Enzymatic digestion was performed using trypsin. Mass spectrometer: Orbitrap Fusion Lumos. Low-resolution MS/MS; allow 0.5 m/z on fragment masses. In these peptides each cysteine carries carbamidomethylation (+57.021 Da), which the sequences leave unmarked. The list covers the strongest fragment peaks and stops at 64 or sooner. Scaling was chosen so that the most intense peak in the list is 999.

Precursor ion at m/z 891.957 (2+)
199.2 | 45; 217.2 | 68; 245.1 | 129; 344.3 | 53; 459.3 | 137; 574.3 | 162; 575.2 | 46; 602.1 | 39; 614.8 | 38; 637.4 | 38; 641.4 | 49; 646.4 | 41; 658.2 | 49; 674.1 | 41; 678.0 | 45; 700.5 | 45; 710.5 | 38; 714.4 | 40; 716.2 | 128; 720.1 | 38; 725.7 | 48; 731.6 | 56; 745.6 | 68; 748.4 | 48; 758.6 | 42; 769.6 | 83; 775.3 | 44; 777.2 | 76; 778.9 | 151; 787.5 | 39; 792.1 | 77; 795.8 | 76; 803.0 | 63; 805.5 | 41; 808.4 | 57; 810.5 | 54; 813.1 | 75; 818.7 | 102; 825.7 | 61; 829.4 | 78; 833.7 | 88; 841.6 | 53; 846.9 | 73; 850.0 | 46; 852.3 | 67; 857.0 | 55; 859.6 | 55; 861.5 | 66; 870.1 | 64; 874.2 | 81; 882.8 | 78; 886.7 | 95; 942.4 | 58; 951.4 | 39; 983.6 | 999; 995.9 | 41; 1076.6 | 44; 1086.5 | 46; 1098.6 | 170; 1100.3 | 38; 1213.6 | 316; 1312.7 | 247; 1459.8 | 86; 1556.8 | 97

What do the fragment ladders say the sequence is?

Given a precursor m/z of 891.957 and a charge of 2+, the neutral mass equals 1781.899 Da.

Starting from water plus a proton (19.018), the y series reads from the C-terminus:
y? 716.2: +697.2 = a stretch of undetermined residues
y? 829.4: +113.2 = L/I
y? 886.7: +57.3 = G
y? 983.6: +96.9 = P
y? 1098.6: +115.0 = D
y? 1213.6: +115.0 = D
y? 1312.7: +99.1 = V
y? 1459.8: +147.1 = F
y? 1556.8: +97.0 = P
What is left from the last y ion to MH+: 226.1 = tentatively E + P, or L/I + L/I, order unknown

Combined: <226.1>PFVDDPGL<697.2>. These steps give only the mass of each gap. Leu and Ile weigh the same, so both are written L.

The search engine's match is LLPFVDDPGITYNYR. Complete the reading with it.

LL accounts for the 226.1 gap (calc. 226.168).
TYNYR accounts for the 697.2 gap (calc. 697.318).
The whole peptide comes to 1781.899 Da, against 1781.899 measured.

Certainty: high, 99%
Annotated peaks: 199.2: a2; 716.2: y5; 778.9: y13^2; 829.4: y6; 886.7: y7; 983.6: y8; 1098.6: y9; 1213.6: y10; 1312.7: y11; 1459.8: y12; 1556.8: y13